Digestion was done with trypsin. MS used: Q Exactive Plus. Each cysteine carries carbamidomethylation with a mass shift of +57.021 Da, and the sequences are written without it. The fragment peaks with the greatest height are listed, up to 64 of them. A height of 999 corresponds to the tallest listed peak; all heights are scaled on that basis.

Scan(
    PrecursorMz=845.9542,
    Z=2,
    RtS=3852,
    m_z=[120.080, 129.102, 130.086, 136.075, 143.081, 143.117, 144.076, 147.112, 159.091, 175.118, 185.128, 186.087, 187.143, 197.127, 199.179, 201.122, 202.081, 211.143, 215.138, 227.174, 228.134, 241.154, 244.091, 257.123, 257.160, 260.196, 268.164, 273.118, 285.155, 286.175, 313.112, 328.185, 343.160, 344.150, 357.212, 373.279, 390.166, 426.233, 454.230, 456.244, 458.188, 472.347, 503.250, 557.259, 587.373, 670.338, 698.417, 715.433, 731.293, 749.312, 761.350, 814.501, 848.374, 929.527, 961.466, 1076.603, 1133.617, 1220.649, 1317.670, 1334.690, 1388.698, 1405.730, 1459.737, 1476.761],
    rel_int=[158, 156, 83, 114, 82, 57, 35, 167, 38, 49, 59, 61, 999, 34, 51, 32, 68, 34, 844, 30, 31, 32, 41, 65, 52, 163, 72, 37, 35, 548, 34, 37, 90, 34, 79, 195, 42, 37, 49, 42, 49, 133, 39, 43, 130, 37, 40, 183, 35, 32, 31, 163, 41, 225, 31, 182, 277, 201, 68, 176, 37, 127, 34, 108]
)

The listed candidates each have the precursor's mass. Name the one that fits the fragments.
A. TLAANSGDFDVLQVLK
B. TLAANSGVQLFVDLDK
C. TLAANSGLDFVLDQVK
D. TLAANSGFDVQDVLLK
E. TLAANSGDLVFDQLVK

Option D, TLAANSGFDVQDVLLK. Matched b and y ions per candidate: 12 for A, 10 for B, 11 for C, 17 for D and 10 for E.

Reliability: firm
Peak assignments: 147.11 y1, 260.20 y2, 373.28 y3, 472.35 y4, 587.37 y5, 715.43 y6, 814.50 y7, 929.53 y8, 1076.60 y9, 1133.62 y10, 1220.65 y11, 1334.69 y12, 1405.73 y13, 1476.76 y14, 215.14 b2, 286.18 b3, 357.21 b4, 129.10 y1-H2O, 130.09 y1-NH3, 1317.67 y12-NH3, 1388.70 y13-NH3, 1459.74 y14-NH3, 197.13 b2-H2O, 268.16 b3-H2O, 454.23 b5-NH3, 187.14 a2, 143.08 internal AA, 185.13 internal LA, 186.09 internal AN, 199.18 internal LL-CO, 202.08 internal NS, 227.17 internal LL, 228.13 internal VQ, 244.09 internal QD, 257.12 internal AAN, 273.12 internal ANS, 328.19 internal DVL, 343.16 internal DVQ, 456.24 internal QDVL, 458.19 internal DVQD, 120.08 Imm-F